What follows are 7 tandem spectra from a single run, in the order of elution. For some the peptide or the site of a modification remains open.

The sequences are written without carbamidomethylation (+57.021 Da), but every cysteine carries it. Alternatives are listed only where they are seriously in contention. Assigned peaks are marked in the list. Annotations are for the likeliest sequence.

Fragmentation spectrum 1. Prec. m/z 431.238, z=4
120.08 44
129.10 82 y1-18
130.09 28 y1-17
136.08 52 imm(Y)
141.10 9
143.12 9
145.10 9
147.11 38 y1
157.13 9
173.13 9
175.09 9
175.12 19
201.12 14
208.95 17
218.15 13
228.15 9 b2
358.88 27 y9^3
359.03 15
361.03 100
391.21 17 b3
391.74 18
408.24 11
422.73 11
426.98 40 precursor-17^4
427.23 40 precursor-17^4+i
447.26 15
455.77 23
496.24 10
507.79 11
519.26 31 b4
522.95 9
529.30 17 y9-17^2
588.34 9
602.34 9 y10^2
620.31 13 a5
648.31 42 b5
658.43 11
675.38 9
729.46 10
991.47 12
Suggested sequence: R(+14.02)GYQEIKTPIM(+15.99)LDK (doubtful)

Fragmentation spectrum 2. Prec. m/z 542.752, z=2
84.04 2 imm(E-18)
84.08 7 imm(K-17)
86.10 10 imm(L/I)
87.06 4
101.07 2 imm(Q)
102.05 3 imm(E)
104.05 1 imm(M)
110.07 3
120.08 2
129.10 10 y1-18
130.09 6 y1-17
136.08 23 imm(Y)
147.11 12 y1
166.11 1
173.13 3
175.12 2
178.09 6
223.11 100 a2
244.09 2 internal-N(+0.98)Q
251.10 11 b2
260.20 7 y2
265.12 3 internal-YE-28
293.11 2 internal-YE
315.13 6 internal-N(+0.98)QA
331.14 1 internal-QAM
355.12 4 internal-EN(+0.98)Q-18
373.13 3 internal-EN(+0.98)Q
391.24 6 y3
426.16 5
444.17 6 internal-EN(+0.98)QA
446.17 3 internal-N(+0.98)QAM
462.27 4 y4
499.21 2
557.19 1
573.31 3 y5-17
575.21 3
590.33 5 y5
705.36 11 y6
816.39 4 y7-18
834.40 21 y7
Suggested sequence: SYEN(+0.98)QAMLK (confident)

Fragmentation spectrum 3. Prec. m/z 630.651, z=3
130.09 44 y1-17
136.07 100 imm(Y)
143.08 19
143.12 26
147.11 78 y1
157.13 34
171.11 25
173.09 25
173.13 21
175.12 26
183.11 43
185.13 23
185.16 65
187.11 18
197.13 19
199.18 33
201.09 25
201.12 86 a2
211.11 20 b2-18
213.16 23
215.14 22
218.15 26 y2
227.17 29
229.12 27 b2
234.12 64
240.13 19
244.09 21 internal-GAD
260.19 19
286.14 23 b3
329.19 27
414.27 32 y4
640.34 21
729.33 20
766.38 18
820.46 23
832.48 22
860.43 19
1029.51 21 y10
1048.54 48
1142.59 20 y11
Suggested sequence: EVGADYIIN(+0.98)GAKEDPVAK (leaning)

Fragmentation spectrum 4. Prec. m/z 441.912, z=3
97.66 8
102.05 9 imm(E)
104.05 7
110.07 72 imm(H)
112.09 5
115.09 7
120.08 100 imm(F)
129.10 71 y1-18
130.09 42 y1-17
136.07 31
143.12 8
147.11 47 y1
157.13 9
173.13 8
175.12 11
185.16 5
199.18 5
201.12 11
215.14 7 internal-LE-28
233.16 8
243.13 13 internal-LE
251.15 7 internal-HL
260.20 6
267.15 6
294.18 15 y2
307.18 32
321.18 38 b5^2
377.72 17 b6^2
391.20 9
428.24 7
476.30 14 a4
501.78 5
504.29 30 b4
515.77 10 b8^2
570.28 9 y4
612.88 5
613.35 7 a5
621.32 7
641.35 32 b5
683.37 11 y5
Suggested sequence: SR(+14.02)FVHLEFFK (leaning)

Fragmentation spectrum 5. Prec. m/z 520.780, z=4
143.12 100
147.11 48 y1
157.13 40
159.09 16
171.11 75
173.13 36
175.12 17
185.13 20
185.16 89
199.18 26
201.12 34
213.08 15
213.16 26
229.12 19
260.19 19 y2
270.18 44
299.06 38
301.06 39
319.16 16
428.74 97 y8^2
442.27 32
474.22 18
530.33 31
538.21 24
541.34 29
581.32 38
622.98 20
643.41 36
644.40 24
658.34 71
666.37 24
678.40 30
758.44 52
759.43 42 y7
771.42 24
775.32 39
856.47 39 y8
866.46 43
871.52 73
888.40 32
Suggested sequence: SVEHMRKALDGPAGEEILK (doubtful)

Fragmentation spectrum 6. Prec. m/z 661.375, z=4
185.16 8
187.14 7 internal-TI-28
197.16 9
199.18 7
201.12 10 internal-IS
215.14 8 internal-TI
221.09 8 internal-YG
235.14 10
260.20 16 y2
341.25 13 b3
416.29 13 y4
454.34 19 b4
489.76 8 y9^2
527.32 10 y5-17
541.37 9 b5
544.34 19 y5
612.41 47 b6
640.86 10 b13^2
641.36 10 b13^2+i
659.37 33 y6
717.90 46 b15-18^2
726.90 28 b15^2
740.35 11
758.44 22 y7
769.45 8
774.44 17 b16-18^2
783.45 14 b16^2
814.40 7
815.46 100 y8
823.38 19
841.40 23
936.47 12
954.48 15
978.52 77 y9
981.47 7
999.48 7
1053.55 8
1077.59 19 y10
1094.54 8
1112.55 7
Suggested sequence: KVIISAPGGKDVDATIVYGVN(+0.98)QGVLK (confident)

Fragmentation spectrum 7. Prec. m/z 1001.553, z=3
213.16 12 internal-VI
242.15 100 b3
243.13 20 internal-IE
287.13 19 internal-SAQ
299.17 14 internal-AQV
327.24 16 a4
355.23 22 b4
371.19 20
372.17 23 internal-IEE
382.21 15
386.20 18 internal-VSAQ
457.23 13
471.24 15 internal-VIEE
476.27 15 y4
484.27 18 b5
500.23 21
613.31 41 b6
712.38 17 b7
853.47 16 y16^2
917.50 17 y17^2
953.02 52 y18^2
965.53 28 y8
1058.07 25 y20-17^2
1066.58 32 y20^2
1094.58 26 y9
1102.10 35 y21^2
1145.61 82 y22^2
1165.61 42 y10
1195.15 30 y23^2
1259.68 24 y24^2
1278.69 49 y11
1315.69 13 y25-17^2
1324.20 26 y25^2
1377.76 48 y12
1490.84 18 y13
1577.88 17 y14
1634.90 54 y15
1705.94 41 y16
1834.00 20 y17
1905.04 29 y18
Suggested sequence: AAVIEEVSAQVAQAGSIVLAEYRGLTVEK as its M+1 isotope (fairly confident)

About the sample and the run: The proteins had been digested by trypsin. Spectra were recorded on Q Exactive Plus using HCD fragmentation.